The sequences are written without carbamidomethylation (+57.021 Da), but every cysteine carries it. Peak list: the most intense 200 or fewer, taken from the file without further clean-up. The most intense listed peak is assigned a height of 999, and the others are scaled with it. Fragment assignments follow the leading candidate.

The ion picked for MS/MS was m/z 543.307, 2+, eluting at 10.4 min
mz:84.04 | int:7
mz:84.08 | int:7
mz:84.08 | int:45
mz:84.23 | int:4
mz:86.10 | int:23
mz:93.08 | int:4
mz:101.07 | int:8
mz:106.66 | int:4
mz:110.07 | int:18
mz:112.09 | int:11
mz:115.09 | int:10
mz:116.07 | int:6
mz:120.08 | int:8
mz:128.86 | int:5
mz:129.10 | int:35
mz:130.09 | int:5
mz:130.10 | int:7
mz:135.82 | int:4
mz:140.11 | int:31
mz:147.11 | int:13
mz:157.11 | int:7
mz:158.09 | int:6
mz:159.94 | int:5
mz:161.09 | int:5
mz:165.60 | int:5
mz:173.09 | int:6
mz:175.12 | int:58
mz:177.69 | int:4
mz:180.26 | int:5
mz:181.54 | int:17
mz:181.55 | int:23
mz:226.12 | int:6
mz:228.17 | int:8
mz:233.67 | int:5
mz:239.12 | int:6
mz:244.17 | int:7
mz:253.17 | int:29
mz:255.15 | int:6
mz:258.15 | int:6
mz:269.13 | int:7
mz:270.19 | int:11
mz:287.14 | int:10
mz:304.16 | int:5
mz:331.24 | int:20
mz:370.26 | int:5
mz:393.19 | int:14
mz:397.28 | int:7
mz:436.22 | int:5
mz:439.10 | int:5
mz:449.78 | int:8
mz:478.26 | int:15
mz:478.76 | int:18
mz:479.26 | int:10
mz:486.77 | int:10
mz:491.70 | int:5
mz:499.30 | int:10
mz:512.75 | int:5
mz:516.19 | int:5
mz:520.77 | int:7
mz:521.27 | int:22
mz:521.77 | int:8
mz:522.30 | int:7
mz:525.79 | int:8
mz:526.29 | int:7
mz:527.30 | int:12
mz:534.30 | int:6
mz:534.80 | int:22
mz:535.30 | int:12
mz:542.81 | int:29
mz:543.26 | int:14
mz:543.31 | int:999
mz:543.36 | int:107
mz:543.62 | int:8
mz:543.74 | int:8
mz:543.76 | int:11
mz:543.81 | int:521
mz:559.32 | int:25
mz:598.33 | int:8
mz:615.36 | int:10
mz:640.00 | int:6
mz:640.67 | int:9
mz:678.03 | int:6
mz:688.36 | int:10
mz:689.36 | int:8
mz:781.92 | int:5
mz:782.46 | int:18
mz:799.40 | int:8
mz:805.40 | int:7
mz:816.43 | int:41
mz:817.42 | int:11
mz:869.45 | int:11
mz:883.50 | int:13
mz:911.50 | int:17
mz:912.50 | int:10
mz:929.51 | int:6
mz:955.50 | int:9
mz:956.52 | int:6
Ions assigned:
| m/z | ion |
|---|---|
| 543.31 | precursor(2+) |
| 175.12 | y1 |
| 816.43 | y6 |
| 253.17 | b2-17 |
| 559.32 | y4 |
| 86.10 | immonium L/I |
| 534.80 | precursor-17(2+) |
| 782.46 | b6 |
| 911.50 | b7 |
| 478.26 | y7-17(2+) |
| 883.50 | a7 |
| 527.30 | b4 |
| 535.30 | precursor-17(2+)+i |
| 270.19 | b2 |
| 112.09 | immonium R-17 |
| 817.42 | y6+i |
| 287.14 | y2-17 |
| 486.77 | y7(2+) |
| 912.50 | b7+i |
| 499.30 | a4 |
| 688.36 | y5 |
| 955.50 | y7-17 |
| 598.33 | b5 |
| 799.40 | y6-17 |
| 101.07 | immonium Q |
| 689.36 | y5+i |
| 84.04 | immonium E-18 |
| 157.11 | y1-18 |
| 534.30 | precursor-18(2+) |
| 255.15 | b4-18(2+) |
| 158.09 | y1-17 |
| 304.16 | y2 |
| 370.26 | a3 |
Candidates, best first:
1) LRQEAK(prop)ER 0.90
Mods: propionylation on K6
Monoisotopic mass: 1084.5989 Da
Share of listed intensity explained: 54%
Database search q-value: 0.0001
Measured neutral mass: 1084.599 Da
Stretches of unproven order: none

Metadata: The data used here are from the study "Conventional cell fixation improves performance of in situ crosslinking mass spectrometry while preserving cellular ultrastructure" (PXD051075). The study covers Escherichia coli and Homo sapiens. Experimental condition: strain: A549; material: cells; treatment: 4% formaldehyde fixation; dose: 1 mM labeling reagent; time: 30 min labeling; medium: Ham's F-12K with 10% FBS. The digestion used trypsin. These are HCD spectra acquired on Orbitrap Eclipse.